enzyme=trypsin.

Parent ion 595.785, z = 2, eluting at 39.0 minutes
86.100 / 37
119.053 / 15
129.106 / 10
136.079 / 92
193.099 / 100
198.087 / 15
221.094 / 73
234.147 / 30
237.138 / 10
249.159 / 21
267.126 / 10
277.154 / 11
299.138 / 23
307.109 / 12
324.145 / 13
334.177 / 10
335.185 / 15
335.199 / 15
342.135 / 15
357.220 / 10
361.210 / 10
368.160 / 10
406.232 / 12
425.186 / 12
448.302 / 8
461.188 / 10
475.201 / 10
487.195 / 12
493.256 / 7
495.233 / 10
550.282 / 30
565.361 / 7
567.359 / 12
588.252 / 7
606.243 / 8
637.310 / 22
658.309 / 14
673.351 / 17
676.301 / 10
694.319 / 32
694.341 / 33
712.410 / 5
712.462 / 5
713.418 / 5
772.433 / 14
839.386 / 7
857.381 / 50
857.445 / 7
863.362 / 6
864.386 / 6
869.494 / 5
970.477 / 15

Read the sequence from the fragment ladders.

Precursor m/z = 595.785, charge = 2+, neutral mass = 1189.555 Da.

Start at 19.018 (water plus a proton) and follow the y series from the C-terminus:
y2 234.147: +215.129 = a gap, perhaps K + S
y3 335.199: +101.052 = T
y4 406.232: +71.033 = A
y5 493.256: +87.024 = S
y6 550.282: +57.026 = G
y7 637.310: +87.028 = S
y8 694.341: +57.031 = G
y10 970.477: +276.136 = a gap, perhaps L/I + Y
End of the y ladder to MH+: 220.09 = a gap, perhaps G + Y

For the b series, read from the N-terminus and start from a proton (1.007):
b2 221.094: +220.087 = a gap, perhaps G + Y
b3 334.177: +113.083 = L/I

The complement of y 694.341 lies 163.05 from b 334.177: Y

From these steps alone: <220.087>LYGSGSAT<215.129>. L = Leu or Ile.

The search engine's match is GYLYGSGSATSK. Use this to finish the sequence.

Gap 220.087 -> GY (220.085)
Gap 215.129 -> SK (215.127)
Total: 1189.562 Da calculated, 1189.555 Da from the precursor.

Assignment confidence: firm
Interpreted peaks: 193.099 is a2 | 221.094 is b2 | 694.341 is y8 | 550.282 is y6 | 234.147 is y2 | 637.310 is y7 | 970.477 is y10 | 335.199 is y3 | 406.232 is y4 | 334.177 is b3 | 493.256 is y5 | 839.386 is y9-H2O